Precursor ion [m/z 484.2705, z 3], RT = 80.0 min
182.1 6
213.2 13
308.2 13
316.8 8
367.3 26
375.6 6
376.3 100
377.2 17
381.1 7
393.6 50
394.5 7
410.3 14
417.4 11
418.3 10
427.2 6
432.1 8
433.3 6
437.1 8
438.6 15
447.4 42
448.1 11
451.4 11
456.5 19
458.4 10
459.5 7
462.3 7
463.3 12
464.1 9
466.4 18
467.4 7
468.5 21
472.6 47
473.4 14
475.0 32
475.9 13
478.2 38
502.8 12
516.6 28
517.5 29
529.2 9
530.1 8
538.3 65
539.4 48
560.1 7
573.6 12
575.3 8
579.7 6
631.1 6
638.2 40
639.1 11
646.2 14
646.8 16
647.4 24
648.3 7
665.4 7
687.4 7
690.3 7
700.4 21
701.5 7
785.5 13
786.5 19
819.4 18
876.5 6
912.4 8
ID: (tmt)-VTEMEGQAK(tmt) [0.99]
PTMs: a TMT 6/10/11-plex tag on the N-terminus and a TMT 6/10/11-plex tag on K9 | Elemental formula: C56[13C]8H109N13[15N]2O20S | Precursor error: -0.4 ppm | Share of listed intensity explained: 29% | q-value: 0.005 | From protein: Uveal autoantigen with coiled-coil domains and ankyrin repeats (UACA, Q9BZF9) | Protein positions: 609-617
Interpreted peaks: 316.8 is y4 2+, 376.3 is y1, 377.2 is y1 isotope, 381.1 is y5 2+, 410.3 is b5 2+, 447.4 is y2, 478.2 is parent-H2O 3+, 538.3 is b8 2+, 575.3 is y3, 690.3 is b4, 819.4 is b5, 876.5 is b6

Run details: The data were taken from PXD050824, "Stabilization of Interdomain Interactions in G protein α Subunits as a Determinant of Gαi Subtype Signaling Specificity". The sample derives from Homo sapiens. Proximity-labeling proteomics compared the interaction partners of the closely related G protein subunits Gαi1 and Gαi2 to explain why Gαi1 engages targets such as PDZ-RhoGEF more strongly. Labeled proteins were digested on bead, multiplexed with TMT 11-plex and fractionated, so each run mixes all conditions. The protease used was trypsin. How were the spectra acquired? On Orbitrap Fusion, using CID. Low-resolution MS/MS; allow 0.5 m/z on fragment masses.